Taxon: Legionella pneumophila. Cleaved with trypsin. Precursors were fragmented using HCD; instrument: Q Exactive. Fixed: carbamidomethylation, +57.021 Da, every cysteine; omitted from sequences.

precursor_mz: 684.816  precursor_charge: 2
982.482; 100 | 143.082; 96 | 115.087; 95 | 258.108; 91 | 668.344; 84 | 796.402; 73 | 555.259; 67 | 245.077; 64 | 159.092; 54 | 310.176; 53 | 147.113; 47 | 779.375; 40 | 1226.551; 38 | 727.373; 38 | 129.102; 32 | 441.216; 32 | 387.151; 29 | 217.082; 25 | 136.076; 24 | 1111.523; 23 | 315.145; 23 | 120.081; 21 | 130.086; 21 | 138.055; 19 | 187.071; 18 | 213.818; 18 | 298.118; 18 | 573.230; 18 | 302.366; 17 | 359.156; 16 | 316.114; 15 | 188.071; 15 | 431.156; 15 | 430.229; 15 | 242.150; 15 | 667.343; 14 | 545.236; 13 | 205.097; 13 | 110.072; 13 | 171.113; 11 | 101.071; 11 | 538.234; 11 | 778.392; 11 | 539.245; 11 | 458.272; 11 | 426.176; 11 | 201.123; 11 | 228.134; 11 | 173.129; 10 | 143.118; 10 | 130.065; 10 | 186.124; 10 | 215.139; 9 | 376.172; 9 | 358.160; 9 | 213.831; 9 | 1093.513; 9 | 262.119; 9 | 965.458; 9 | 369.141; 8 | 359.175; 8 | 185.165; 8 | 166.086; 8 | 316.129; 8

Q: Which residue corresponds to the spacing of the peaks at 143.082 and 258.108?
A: For a gap of 115.026, the match is aspartate (D), with residue mass 115.027.

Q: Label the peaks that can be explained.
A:
* 147.113 = y1
* 310.176 = y2
* 441.216 = y3
* 555.259 = y4
* 668.344 = y5
* 796.402 = y6
* 982.482 = y7
* 1111.523 = y8
* 1226.551 = y9
* 143.082 = b2
* 258.108 = b3
* 387.151 = b4
* 573.230 = b5
* 129.102 = y1-H2O
* 130.086 = y1-NH3
* 538.234 = y4-NH3
* 779.375 = y6-NH3
* 965.458 = y7-NH3
* 1093.513 = y8-H2O
* 369.141 = b4-H2O
* 115.087 = a2
* 359.156 = a4
* 545.236 = a5
* 187.071 = AD internal
* 217.082 = DE-CO internal
* 228.134 = LN internal
* 242.150 = QL internal
* 245.077 = DE internal
* 298.118 = EW-H2O internal
* 315.145 = WQ internal
* 316.114 = ADE internal
* 316.129 = EW internal
* 359.175 = LNM internal
* 431.156 = DEW internal
* 101.071 = immonium Q
* 136.076 = immonium Y
* 159.092 = immonium W

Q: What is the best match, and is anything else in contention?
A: AADEWQLNMYK
Reliability: confident, 99%

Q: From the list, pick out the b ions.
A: b2, b3, b4 and b5.